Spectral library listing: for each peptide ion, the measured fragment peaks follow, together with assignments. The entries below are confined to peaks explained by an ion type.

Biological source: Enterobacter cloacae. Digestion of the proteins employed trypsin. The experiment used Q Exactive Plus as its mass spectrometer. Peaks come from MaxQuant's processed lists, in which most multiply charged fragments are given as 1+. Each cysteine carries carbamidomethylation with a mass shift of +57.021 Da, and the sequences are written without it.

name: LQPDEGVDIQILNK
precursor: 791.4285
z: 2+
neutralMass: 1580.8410
mass: [1340.709,242.150,843.494,999.586,1128.632,225.124,213.087,967.479,613.246,854.390,1243.660,728.469,261.156,129.103,374.240,615.385,342.130,487.326,147.113,185.093,399.153,942.566,1323.689,357.177,598.361]
rel_int: [100,24,17,14,14,13,11,11,11,10,10,10,10,10,9,9,9,6,5,5,4,4,4,3,3]
ion: ["y12","b2","y7","y9","y10","b2-NH3","int PD","b9","int PDEGVD","b8","y11","y6","y2","y1-H2O","y3","y5","int PDE","y4","y1","int PD-CO","int PDEG","y8","y12-NH3","int DIQ","y5-NH3"]
Probability correct: 0.99

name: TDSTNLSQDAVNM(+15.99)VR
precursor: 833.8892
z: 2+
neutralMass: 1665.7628
mass: [1035.492,971.495,820.401,948.465,535.270,175.119,1148.577,756.402,1262.622,705.372,217.083,884.457,634.335,387.153,501.197,632.294,641.373,286.139,286.104]
rel_int: [100,48,33,24,23,22,12,12,11,11,9,9,8,7,7,6,5,4,4]
ion: ["y9","y9-CH4SO","y7","y8","y4","y1","y10","y7-CH4SO","y11","y6","b2","y8-CH4SO","y5","b4-H2O","b5-H2O","b6","y6-CH4SO","int DAV","b3-H2O"]
Probability correct: 0.99

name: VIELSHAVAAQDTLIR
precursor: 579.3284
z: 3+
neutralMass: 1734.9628
mass: [185.165,887.496,986.566,1057.604,617.364,1505.805,1523.820,816.460,502.337,1194.665,175.119,745.421,213.160,1281.696,750.416,1636.903,920.523,225.099,467.223,296.136,215.139,201.124]
rel_int: [100,80,59,59,46,43,42,37,36,35,31,30,29,23,23,17,12,10,10,10,9,9]
ion: ["a2","y8","y9","y10","y5","y14-H2O","y14","y7","y4","y11","y1","y6","b2","y12","b7","y15","b9","int SH","int ELSH","int SHA","int TL","int LS"]
Probability correct: 0.99

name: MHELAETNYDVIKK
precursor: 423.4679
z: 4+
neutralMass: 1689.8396
mass: [398.151,269.108,129.103,511.236,136.076,765.454,602.391,582.273,275.209,147.113,879.500,487.363,388.294,130.087,1091.577,980.545,378.170,241.116]
rel_int: [100,63,59,56,48,43,39,29,29,24,21,18,18,16,16,12,8,8]
ion: ["b3","b2","y1-H2O","b4","Y immonium","y6","y5","b5","y2","y1","y7","y4","y3","y1-NH3","y9-H2O","y8","int YDV","a2"]
Probability correct: 0.99

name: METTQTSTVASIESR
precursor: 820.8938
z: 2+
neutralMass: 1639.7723
mass: [1050.547,949.499,662.351,261.092,1178.602,1279.656,862.469,761.421,262.152,591.314,233.096,445.178,185.093,362.140,504.283,391.197,175.120,230.114,203.103,1380.698,1161.570,313.153,344.125,331.163,682.345,159.078,1160.595,812.392,432.208]
rel_int: [100,65,57,35,29,26,24,19,17,13,13,12,11,11,9,9,9,9,9,7,7,6,5,5,5,5,4,3,3]
ion: ["y10","y9","y6","b2","y11","y12","y8","y7","y2","y5","a2","b4-H2O","int TT-H2O","b3","y4","y3","y1","int TQ","int TT","y13","y11-NH3","int TTQ-H2O","b3-H2O","int TTQ","y13-NH3++","int AS","y11-H2O","prec-NH3++","int TTQT"]
Probability correct: 0.99